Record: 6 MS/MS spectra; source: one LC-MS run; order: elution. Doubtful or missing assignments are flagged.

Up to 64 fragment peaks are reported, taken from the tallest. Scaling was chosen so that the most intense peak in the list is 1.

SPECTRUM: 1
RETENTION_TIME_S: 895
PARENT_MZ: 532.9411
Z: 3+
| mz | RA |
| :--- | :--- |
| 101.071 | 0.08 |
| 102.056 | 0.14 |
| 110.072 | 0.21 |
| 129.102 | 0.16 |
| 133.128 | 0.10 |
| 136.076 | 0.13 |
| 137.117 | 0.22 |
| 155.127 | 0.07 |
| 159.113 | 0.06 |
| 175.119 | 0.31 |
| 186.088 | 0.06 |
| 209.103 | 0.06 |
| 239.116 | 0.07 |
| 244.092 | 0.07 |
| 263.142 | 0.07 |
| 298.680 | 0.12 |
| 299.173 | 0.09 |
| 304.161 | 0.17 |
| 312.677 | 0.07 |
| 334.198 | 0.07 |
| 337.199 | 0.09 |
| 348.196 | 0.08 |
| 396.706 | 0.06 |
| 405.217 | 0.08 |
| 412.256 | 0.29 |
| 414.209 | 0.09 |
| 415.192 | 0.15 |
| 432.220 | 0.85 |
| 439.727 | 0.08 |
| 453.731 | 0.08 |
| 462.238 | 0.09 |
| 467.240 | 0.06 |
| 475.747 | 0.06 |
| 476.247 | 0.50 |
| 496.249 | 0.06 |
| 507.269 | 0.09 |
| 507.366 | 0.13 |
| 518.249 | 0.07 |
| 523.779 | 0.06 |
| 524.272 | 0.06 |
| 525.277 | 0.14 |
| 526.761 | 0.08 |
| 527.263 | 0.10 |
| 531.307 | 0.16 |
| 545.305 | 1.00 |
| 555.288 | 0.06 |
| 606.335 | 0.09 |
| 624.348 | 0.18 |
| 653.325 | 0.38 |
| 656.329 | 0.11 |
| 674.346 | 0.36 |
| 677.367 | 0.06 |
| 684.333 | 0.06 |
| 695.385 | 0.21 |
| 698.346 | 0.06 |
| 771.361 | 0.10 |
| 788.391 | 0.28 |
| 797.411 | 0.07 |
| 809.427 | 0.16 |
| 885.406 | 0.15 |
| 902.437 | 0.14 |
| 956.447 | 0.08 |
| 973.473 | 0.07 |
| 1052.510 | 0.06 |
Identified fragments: 175.12 [y1+ +R] | 304.16 [y2+ +E] | 432.22 [y3+ +Q] | 545.31 [y4+ +I] | 674.35 [y5+ +E] | 788.39 [y6+ +N] | 902.44 [y7+ +N] | 973.47 [y8+ +A] | 337.20 [b3+ +KAH] | 525.28 [b5+ +TS] | 263.14 [b5++] | 624.35 [b6+ +V] | 312.68 [b6++] | 695.39 [b7+ +A] | 348.20 [b7++] | 809.43 [b8+ +N] | 405.22 [b8++] | 462.24 [b9++ +N] | 1052.51 [b10+ +E] | 526.76 [b10++] | 414.21 [y3-H2O+] | 415.19 [y3-NH3+] | 771.36 [y6-NH3+] | 885.41 [y7-NH3+] | 956.45 [y8-NH3+] | 507.27 [b5-H2O+] | 606.34 [b6-H2O+] | 677.37 [b7-H2O+] | 396.71 [b8-NH3++] | 453.73 [b9-NH3++] | 518.25 [b10-NH3++] | 527.26 [precursor-NH3+++] | 186.09 [AN internal] | 209.10 [AH internal] | 239.12 [HT internal] | 244.09 [NE internal] | 101.07 [immonium Q] | 102.06 [immonium E] | 110.07 [immonium H]
Top candidate: KAHTSVANNEIQER, 99%
Mods: none
Precursor mass error: -0.1 ppm
Cleavages seen: 10 of 13
Precursor neutral mass: 1595.801 Da

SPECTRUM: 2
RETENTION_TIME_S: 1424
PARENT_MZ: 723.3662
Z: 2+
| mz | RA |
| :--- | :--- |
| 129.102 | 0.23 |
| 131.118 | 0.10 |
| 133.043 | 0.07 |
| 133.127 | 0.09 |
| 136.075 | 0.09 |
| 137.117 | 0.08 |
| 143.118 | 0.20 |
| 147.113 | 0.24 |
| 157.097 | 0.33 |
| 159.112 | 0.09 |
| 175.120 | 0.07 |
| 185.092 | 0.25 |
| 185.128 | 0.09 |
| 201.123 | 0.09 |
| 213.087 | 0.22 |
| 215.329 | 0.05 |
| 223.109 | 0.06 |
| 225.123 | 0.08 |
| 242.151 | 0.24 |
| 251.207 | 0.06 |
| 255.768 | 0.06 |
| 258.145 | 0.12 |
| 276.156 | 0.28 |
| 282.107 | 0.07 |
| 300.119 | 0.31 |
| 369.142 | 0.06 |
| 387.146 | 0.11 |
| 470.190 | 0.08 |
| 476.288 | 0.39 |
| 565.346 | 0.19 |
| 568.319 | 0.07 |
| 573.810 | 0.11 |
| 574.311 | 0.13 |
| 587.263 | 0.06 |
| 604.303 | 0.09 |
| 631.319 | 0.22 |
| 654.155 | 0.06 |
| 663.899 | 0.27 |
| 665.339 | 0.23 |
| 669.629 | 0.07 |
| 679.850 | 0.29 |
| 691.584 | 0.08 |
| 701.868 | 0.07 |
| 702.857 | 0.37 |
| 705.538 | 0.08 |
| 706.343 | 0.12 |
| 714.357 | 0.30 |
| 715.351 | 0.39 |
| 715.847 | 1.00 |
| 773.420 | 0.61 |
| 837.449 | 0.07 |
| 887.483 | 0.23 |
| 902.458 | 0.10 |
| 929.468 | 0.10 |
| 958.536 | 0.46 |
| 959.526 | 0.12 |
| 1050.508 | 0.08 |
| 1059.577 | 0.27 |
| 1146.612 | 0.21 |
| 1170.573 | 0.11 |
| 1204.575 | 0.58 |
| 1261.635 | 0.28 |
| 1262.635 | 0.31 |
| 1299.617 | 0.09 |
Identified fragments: 147.11 [y1+ +K] | 276.16 [y2+ +E] | 958.54 [y8+] | 1059.58 [y9+ +T] | 1146.61 [y10+ +S] | 573.81 [y10++] | 1261.64 [y11+ +D] | 631.32 [y11++] | 679.85 [y12++ +P] | 185.09 [b2+ +SP] | 300.12 [b3+ +D] | 1170.57 [b11+] | 1299.62 [b12+ +E] | 129.10 [y1-H2O+] | 258.15 [y2-H2O+] | 282.11 [b3-H2O+] | 369.14 [b4-H2O+] | 470.19 [b5-H2O+] | 157.10 [a2+] | 714.36 [precursor-H2O++] | 574.31 [y10++ 13C] | 1262.64 [y11+ 13C]
Top candidate: SPDSTANVRIEEK, 99%
Mods: none
Precursor mass error: +1.4 ppm
Cleavages seen: 7 of 12
Precursor neutral mass: 1444.718 Da

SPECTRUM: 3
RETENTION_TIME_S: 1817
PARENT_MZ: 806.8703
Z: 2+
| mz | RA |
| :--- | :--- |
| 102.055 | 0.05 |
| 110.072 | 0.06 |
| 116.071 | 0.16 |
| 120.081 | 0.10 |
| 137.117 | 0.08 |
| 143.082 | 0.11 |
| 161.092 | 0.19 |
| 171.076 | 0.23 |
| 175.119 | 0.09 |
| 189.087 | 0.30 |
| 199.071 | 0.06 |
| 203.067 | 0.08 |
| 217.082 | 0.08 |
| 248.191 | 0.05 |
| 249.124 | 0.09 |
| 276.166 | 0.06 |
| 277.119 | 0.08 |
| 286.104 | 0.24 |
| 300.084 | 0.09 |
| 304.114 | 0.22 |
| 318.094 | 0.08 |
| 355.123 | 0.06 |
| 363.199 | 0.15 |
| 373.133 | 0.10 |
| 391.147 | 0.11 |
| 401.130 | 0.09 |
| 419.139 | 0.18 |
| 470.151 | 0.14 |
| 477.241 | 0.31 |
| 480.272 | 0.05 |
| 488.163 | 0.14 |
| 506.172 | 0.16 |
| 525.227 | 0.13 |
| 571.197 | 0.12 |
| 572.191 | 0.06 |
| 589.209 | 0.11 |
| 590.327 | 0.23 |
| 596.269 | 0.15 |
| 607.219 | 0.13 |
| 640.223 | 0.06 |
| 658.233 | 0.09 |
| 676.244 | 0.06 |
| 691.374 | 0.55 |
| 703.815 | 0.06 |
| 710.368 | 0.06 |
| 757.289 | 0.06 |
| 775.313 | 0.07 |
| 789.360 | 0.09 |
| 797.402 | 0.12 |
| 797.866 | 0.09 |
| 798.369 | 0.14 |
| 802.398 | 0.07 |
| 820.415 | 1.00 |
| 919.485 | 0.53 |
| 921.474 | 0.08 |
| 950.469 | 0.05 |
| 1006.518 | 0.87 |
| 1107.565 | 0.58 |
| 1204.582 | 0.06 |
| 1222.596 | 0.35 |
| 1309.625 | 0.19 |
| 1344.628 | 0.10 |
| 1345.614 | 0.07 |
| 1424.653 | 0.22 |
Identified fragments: 175.12 [y1+ +R] | 276.17 [y2+ +T] | 363.20 [y3+ +S] | 477.24 [y4+ +N] | 590.33 [y5+ +L] | 691.37 [y6+ +T] | 820.42 [y7+ +E] | 919.49 [y8+ +V] | 1006.52 [y9+ +S] | 1107.57 [y10+ +T] | 1222.60 [y11+ +D] | 1309.63 [y12+ +S] | 1424.65 [y13+ +N(deam)] | 189.09 [b2+ +ST] | 304.11 [b3+ +N(deam)] | 391.15 [b4+ +S] | 506.17 [b5+ +D] | 607.22 [b6+ +T] | 1204.58 [y11-H2O+] | 171.08 [b2-H2O+] | 286.10 [b3-H2O+] | 373.13 [b4-H2O+] | 488.16 [b5-H2O+] | 589.21 [b6-H2O+] | 676.24 [b7-H2O+] | 775.31 [b8-H2O+] | 161.09 [a2+] | 797.87 [precursor-H2O++] | 199.07 [TN(deam)-H2O internal] | 203.07 [N(deam)S internal] | 217.08 [TN(deam) internal] | 300.08 [N(deam)SD-H2O internal] | 318.09 [N(deam)SD internal] | 419.14 [TN(deam)SD internal] | 102.06 [immonium E] | 798.37 [precursor-H2O++ 13C]
Top candidate: STN(deam)SDTSVETLNSTR, 99%
Mods: deamidation on N3
Precursor mass error: +2.3 ppm
Cleavages seen: 13 of 14
Precursor neutral mass: 1611.726 Da

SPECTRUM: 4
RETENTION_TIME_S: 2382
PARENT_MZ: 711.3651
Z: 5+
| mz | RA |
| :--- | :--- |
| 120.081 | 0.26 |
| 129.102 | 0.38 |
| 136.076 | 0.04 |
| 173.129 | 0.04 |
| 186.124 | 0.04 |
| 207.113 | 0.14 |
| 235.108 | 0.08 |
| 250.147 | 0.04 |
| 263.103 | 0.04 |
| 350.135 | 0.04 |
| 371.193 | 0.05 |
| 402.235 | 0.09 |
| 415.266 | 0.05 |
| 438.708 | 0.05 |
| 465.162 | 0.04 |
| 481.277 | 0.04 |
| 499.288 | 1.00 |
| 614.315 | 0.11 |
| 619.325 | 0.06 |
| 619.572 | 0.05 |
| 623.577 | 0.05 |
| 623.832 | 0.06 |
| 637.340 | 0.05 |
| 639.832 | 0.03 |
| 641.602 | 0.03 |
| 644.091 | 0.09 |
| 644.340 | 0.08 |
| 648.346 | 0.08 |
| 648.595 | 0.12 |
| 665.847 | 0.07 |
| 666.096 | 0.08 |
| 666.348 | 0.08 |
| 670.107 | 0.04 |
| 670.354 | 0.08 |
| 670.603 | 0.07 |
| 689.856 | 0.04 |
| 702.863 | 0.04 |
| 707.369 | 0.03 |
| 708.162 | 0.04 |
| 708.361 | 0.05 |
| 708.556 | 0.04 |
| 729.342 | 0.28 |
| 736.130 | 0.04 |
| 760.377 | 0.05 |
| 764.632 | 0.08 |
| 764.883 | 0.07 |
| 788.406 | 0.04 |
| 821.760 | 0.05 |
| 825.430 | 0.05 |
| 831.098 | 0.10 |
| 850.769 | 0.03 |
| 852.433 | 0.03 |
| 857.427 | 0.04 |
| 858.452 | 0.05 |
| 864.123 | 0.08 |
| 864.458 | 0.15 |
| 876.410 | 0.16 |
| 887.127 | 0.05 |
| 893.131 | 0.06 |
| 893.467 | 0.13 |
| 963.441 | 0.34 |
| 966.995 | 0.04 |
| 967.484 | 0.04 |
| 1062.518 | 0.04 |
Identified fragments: 402.24 [y4+] | 499.29 [y5+ +P] | 250.15 [y5++] | 614.32 [y6+ +D] | 729.34 [y7+ +D] | 876.41 [y8+ +F] | 438.71 [y8++] | 963.44 [y9+ +S] | 1062.52 [y10+ +V] | 415.27 [b4+] | 689.86 [b12++] | 831.10 [b23+++] | 864.12 [b24+++ +V] | 893.13 [b25+++ +S] | 129.10 [y1-H2O+] | 481.28 [y5-H2O+] | 623.83 [b11-NH3++] | 186.12 [GK internal] | 207.11 [SF-CO internal] | 235.11 [SF internal] | 263.10 [FD internal] | 350.14 [SFD internal] | 465.16 [SFDD internal] | 120.08 [immonium F] | 136.08 [immonium Y] | 864.46 [b24+++ 13C] | 893.47 [b25+++ 13C]
Top candidate: KTGKPM(ox)INLYTDKDTGKPKGEATVSFDDPPSAK, 90%
Mods: oxidation on M6
Precursor mass error: +2.1 ppm
Cleavages seen: 9 of 32
Precursor neutral mass: 3551.789 Da

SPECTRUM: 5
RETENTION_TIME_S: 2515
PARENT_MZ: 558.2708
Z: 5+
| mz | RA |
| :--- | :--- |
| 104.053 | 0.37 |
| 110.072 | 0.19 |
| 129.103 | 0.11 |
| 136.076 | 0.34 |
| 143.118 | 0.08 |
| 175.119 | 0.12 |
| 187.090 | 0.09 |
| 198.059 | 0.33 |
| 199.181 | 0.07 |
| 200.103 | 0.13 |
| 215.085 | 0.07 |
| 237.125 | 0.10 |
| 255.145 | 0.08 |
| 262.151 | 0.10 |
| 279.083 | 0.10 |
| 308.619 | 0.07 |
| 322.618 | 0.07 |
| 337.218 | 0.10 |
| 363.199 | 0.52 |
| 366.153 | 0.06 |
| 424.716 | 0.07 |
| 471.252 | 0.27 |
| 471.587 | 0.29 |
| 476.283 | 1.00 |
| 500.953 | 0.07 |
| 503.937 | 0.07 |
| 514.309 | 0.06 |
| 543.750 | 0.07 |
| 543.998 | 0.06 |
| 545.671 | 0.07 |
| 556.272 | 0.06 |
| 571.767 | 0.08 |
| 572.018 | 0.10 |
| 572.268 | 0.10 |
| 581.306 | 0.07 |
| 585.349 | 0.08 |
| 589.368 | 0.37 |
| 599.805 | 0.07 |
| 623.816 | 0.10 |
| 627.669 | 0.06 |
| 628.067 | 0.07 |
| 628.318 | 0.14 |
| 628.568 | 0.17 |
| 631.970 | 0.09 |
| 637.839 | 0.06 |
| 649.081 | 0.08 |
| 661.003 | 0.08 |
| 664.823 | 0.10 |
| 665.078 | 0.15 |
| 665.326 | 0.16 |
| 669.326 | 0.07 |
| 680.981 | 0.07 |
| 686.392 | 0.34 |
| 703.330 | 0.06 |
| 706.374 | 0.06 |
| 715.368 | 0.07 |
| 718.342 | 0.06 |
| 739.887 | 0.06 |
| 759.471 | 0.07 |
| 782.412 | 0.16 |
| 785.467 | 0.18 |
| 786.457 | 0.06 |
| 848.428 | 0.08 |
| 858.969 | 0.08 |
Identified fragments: 175.12 [y1+ +R] | 262.15 [y2+ +S] | 363.20 [y3+ +T] | 476.28 [y4+ +L] | 589.37 [y5+ +I] | 759.47 [y7+ +GL] | 500.95 [y13+++] | 858.97 [y15++ +SE] | 715.37 [y18+++ +YTY] | 279.08 [b2+ +MM(ox)] | 322.62 [b6++] | 215.09 [b2-CH4SO+] | 366.15 [NGGH internal] | 104.05 [immonium M] | 110.07 [immonium H] | 136.08 [immonium Y]
Top candidate: MM(ox)NGGHYTYSENRVEKDGLILTSR, 45%; alternatively M(ox)MNGGHYTYSENRVEKDGLILTSR, 40%
Localization is not certain.
Precursor neutral mass: 2786.318 Da

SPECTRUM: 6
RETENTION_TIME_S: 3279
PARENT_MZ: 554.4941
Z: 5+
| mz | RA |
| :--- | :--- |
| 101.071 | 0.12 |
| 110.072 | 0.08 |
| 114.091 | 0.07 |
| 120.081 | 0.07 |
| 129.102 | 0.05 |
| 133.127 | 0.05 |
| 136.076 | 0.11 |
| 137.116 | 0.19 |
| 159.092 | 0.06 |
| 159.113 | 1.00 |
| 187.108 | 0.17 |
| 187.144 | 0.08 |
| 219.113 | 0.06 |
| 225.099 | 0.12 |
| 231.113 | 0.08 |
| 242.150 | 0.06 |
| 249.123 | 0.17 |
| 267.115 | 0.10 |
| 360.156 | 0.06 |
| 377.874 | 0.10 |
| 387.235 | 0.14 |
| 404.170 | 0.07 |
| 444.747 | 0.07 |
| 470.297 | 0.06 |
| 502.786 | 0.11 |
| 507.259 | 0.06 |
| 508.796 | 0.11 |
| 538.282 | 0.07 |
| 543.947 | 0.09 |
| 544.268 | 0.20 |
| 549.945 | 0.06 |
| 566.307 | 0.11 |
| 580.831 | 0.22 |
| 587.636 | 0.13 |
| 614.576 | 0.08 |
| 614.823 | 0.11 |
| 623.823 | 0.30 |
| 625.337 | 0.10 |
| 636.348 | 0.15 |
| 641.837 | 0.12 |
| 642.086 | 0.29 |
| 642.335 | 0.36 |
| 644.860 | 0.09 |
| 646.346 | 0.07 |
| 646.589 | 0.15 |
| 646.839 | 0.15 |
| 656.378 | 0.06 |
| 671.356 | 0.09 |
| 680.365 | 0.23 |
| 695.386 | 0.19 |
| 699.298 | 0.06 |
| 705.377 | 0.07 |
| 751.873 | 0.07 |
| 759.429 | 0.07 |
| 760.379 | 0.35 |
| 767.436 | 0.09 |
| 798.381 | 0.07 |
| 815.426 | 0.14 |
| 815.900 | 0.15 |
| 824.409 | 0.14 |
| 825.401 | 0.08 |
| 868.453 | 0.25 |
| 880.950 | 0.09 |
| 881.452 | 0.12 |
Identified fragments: 387.24 [y6++] | 444.75 [y7++ +D] | 508.80 [y8++ +K] | 566.31 [y9++ +D] | 377.87 [y9+++] | 623.82 [y10++ +D] | 680.37 [y11++ +L] | 760.38 [y12++ +C(cam)] | 507.26 [y12+++] | 824.41 [y13++ +Q] | 549.95 [y13+++] | 880.95 [y14++ +L] | 587.64 [y14+++] | 187.11 [b2+ +SV] | 614.82 [y10-H2O++] | 671.36 [y11-H2O++] | 751.87 [y12-NH3++] | 815.90 [y13-NH3++] | 159.11 [a2+] | 225.10 [SH internal] | 242.15 [LQ internal] | 470.30 [KDLI internal] | 101.07 [immonium Q] | 110.07 [immonium H] | 881.45 [y14++ 13C]
Top candidate: SVQSHKDLILQC(cam)LDDKDESIRLR, 90%
Mods: carbamidomethylation on C12
Precursor mass error: +2.0 ppm
Cleavages seen: 10 of 22
Precursor neutral mass: 2767.434 Da

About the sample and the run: The specimen is from Homo sapiens. Sample details: extract: whole proteome; method: triplex SILAC (light/medium/heavy), basic reversed-phase fractionation, Q Exactive; silac mix: light DMSO, medium lenalidomide 1 uM, heavy lenalidomide 10 uM; fraction: 07. The proteins underwent trypsin digestion. Fragmentation | HCD.